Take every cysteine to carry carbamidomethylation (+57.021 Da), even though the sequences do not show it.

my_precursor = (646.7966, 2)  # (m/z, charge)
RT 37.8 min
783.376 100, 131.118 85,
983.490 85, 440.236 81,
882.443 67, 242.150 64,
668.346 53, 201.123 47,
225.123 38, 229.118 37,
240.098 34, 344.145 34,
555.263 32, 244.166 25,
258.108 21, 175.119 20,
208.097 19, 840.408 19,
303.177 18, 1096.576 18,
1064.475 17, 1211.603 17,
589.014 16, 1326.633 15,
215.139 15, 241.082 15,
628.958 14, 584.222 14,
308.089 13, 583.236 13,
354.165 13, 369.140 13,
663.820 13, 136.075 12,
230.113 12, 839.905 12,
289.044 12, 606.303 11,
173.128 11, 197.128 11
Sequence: VEYMTDYFPK, 60%
Precursor neutral mass: 1291.579 Da
Interpreted peaks: 136.075 [imm(Y)], 201.123 [a2], 229.118 [b2], 244.166 [y2], 1064.475 [y8]

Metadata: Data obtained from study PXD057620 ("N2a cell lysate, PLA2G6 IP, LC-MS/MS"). This sample is of Mus musculus origin. Sample details: strain: N2a; material: cell lysate; treatment: PLA2G6 antibody pull-down; medium: DMEM with 10% fetal bovine serum; extract: co-immunoprecipitation, in-gel trypsin digest. Digestion of the proteins employed trypsin. Data were collected with HCD fragmentation on Q Exactive.